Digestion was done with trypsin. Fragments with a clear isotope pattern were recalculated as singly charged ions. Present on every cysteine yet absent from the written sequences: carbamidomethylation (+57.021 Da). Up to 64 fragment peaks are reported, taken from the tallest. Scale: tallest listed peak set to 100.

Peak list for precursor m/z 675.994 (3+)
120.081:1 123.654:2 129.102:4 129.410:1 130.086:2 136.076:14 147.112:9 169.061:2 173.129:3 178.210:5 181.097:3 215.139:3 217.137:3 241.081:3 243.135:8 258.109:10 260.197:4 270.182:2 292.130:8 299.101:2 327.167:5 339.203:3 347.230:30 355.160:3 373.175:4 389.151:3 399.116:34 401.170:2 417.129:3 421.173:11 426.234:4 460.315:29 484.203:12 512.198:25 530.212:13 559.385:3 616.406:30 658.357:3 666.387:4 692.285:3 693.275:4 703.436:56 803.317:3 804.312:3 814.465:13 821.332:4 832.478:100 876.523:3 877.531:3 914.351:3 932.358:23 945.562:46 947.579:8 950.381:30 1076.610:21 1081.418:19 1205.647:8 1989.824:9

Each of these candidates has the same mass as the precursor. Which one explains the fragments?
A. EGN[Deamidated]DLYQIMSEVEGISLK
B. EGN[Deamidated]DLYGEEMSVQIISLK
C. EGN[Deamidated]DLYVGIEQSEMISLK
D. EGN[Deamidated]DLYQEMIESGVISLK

D, sequence EGN[Deamidated]DLYQEMIESGVISLK.

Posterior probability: 95%
Matched peaks: 129.102 -> y1-H2O, 130.086 -> y1-NH3, 136.076 -> imm. Y, 147.112 -> y1, 169.061 -> b2-H2O, 215.139 -> int(IE-CO), 243.135 -> int(IE), 258.109 -> int(QE), 260.197 -> y2, 270.182 -> int(GVI), 292.130 -> int(YQ), 347.230 -> y3, 373.175 -> int(ESGV), 389.151 -> int(QEM), 399.116 -> b4-H2O, 401.170 -> int(GN[Deamidated]DL), 417.129 -> b4, 421.173 -> int(YQE), 460.315 -> y4, 512.198 -> b5-H2O, 530.212 -> b5, 559.385 -> y5, 616.406 -> y6, 658.357 -> y12-H2O 2+, 693.275 -> b6, 703.436 -> y7, 803.317 -> b7-H2O, 804.312 -> b7-NH3, 814.465 -> y8-H2O, 821.332 -> b7, 832.478 -> y8, 932.358 -> b8-H2O, 945.562 -> y9, 950.381 -> b8, 1076.610 -> y10, 1081.418 -> b9, 1205.647 -> y11